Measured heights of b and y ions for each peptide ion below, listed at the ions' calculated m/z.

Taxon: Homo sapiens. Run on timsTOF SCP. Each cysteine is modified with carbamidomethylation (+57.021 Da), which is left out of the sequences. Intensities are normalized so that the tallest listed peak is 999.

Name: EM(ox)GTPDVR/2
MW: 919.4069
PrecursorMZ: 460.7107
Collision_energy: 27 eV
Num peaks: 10
274.187 675 y2
277.085 376 b2
334.107 207 b3
389.214 214 y3
435.154 117 b4
486.267 999 y4
587.315 172 y5
644.336 673 y6
647.234 179 b6
791.372 110 y7

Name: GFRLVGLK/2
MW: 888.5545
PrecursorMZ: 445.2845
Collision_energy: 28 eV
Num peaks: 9
317.218 274 y3
361.198 251 b3
416.287 305 y4
474.282 166 b4
529.371 406 y5
573.351 497 b5
630.372 999 b6
685.472 206 y6
743.456 457 b7

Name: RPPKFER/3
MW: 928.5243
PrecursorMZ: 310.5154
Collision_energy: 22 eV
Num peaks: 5
304.162 586 y2
451.230 999 y3
579.325 672 y4
676.378 711 y5
773.430 211 y6

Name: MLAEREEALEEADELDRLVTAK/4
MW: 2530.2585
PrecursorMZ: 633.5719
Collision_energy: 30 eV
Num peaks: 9
316.169 776 b3
401.743 726 y7++
522.263 524 b9++
680.359 726 y12++
744.881 608 y13++
801.423 999 y14++
802.478 636 y7
859.398 203 b7
930.435 280 b8

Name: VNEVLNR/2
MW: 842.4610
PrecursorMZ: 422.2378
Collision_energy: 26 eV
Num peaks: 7
214.119 512 b2
289.162 537 y2
343.161 467 b3
402.246 648 y3
501.314 236 y4
630.357 798 y5
744.400 999 y6

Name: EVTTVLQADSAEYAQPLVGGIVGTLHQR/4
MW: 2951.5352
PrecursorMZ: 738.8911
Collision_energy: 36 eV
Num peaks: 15
229.118 598 b2
431.214 788 b4
440.236 999 y3
519.296 788 y10++
530.282 459 b5
568.830 714 y11++
643.366 605 b6
654.368 883 y5
673.899 722 y13++
711.390 970 y6
810.458 364 y7
980.564 452 y9
1037.585 314 y10
1044.521 175 b10
1244.600 321 b12